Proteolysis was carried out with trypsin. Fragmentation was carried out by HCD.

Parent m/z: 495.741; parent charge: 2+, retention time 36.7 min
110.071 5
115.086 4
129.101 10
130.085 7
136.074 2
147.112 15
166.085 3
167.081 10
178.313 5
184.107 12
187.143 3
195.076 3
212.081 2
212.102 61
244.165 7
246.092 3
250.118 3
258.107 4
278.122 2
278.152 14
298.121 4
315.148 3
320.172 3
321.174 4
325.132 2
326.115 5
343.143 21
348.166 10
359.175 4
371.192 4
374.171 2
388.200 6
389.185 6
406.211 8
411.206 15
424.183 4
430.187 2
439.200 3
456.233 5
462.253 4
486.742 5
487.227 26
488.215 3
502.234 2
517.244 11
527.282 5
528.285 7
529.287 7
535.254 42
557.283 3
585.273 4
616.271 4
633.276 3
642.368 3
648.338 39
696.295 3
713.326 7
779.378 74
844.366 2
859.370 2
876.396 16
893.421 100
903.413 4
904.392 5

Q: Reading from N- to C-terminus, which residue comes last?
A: It is lysine (K).

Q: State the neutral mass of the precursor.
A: First m/z − 1.00728, then × 2: 989.467 Da.

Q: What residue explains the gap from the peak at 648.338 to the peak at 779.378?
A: The step is 131.040; methionine (M) has residue mass 131.040 and matches it.

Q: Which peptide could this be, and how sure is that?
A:
1) PNMIEQMK [confident, 99%]

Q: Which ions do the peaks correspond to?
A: y7 (893.421); y6 (779.378); b2 (212.102); y4 (535.254); y5 (648.338); p-NH3++ (487.227); b3 (343.143); y7-NH3 (876.396); y1 (147.112); y2 (278.152); a2 (184.107); y4-H2O (517.244); y1-H2O (129.101); y3 (406.211); y1-NH3 (130.085); b6 (713.326); y3-H2O (388.200); y3-NH3 (389.185); b3-NH3 (326.115); int IEQ (371.192); int EQ (258.107); b5 (585.273); int NMI (359.175); b2-NH3 (195.076); int NM (246.092); int NMIE (488.215); b6-NH3 (696.295); b4-NH3 (439.200); a3 (315.148); int MIEQ (502.234); b7 (844.366); int MIE (374.171); b3-H2O (325.132)

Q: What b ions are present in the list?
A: b2, b3, b5, b6 and b7.